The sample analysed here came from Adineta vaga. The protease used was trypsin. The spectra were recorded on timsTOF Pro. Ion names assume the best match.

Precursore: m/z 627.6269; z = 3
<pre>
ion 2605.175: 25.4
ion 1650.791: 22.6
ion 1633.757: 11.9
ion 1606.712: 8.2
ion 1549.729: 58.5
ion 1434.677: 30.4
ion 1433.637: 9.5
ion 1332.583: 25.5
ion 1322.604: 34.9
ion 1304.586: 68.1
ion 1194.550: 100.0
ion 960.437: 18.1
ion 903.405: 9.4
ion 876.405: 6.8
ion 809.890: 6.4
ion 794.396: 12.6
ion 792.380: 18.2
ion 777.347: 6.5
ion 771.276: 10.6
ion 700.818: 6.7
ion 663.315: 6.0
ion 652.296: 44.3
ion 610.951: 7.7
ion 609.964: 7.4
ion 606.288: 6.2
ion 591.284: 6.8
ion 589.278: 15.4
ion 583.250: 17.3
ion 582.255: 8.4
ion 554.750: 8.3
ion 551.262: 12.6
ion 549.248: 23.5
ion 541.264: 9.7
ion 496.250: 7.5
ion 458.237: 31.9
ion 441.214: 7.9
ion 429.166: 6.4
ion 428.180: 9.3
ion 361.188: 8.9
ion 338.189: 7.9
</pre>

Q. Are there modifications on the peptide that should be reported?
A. No, there is none to report.

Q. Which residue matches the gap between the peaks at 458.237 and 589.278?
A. The two peaks differ by 131.041; this matches methionine (M), residue mass 131.040.

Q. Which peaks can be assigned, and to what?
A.
  361.188 y3 +ADR
  458.237 y4 +P
  589.278 y5 +M
  903.405 y8 +GAW
  960.437 y9 +G
  549.248 y10++ +H
  1194.550 y11 +P
  1322.604 y12 +Q
  1549.729 y14 +NI
  1650.791 y15 +T
  876.405 y16++ +T
  441.214 y4-NH3
  1304.586 y12-H2O
  1633.757 y15-NH3
  428.180 b4-H2O
  429.166 b4-NH3
  541.264 b5-H2O

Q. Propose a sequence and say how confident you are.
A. ETTNIQPHGGAWMPADR
Confidence: very strong

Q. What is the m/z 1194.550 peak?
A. m/z 1194.550 is y11: the last 11 residues (PHGGAWMPADR), charge 1+.